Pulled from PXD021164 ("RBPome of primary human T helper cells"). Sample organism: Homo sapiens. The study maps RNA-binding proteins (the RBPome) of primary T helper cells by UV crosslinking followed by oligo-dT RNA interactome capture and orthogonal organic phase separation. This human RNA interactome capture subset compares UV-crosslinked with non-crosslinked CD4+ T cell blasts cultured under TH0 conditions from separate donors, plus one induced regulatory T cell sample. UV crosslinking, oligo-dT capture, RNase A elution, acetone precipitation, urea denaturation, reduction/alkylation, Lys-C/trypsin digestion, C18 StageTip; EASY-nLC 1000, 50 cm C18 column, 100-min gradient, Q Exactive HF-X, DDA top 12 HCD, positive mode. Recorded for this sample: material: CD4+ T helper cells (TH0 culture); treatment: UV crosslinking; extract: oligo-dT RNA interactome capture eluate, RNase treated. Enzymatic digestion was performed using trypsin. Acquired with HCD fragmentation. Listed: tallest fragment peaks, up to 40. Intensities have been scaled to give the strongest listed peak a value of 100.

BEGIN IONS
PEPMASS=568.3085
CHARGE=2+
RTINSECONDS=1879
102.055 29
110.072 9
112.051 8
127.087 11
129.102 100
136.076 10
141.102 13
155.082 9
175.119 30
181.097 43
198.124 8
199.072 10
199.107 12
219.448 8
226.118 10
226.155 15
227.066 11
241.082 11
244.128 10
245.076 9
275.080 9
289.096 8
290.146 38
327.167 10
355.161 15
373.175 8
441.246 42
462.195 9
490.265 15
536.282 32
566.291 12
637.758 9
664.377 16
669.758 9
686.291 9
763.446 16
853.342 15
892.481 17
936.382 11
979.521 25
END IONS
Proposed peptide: [Carbamidomethyl]-VSEVKPTYR
Reliability: 80%
Precursor neutral mass: 1134.602 Da
Peaks accounted for:
mz,ion
102.055,immonium E
129.102,a1
136.076,immonium Y
175.119,y1
181.097,int. PT-H2O
199.107,int. PT
226.118,b2-H2O
226.155,int. KP
244.128,b2
355.161,b3-H2O
373.175,b3
490.265,y8++
536.282,y4
664.377,y5
763.446,y6
892.481,y7
979.521,y8